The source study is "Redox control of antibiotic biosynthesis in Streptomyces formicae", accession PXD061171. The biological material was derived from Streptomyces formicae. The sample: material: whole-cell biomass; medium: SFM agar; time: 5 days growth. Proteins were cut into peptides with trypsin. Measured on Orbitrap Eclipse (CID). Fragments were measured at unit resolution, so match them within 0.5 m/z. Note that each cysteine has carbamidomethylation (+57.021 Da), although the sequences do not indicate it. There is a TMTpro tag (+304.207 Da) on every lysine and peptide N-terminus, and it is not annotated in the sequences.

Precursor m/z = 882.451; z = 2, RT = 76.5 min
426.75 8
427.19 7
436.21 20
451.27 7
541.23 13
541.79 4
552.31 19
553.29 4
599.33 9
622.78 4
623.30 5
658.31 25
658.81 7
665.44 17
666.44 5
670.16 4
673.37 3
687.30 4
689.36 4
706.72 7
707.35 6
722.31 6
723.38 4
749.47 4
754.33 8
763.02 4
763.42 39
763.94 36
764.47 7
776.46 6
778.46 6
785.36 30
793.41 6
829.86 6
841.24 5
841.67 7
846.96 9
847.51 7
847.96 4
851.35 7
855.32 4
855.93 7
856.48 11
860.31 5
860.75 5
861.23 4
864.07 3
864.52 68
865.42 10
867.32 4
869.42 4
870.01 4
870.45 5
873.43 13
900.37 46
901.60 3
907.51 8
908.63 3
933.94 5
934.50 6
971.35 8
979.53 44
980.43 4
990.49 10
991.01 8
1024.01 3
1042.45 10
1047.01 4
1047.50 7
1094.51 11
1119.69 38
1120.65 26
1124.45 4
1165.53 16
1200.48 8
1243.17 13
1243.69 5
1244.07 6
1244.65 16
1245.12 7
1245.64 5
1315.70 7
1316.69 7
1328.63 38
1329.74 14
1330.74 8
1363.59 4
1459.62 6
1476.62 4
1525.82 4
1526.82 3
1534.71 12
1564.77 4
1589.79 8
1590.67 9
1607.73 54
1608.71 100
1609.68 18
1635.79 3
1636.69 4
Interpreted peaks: y5 665.44, y6 +G 722.31, y7 +A 793.41, y8 +A 864.52, y9 +D 979.53, y10 +D 1094.51, y11 +A 1165.53, y12 +Y 1328.63, b1 +M 436.21, b2 +Y 599.33, b4 +AD 785.36, b5 +D 900.37, b6 +A 971.35, b7 +A 1042.45, b9 +GT 1200.48, b10 +Y 1363.59, b11 +L 1476.62, b12 +L 1589.79, y7-NH3 776.46, y8-NH3 847.51, p-H2O++ 873.43, y5 13C 666.44, y8 13C 865.42, y9 13C 980.43, y12 13C 1329.74, b12 13C 1590.67
Sequence: MYADDAAGTYLLR 99%
Modified residues: only the fixed ones
Chemical formula: C72[13C]7H123N17[15N]2O24S
Calculated monoisotopic mass: 1762.8885 Da
Share of listed intensity explained: 36%
Cleavages seen: 12 of 12
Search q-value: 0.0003
From protein: Secreted protein (KY5_1957c, A0A291Q657)
Location: 540-552
Order not shown by the fragments: none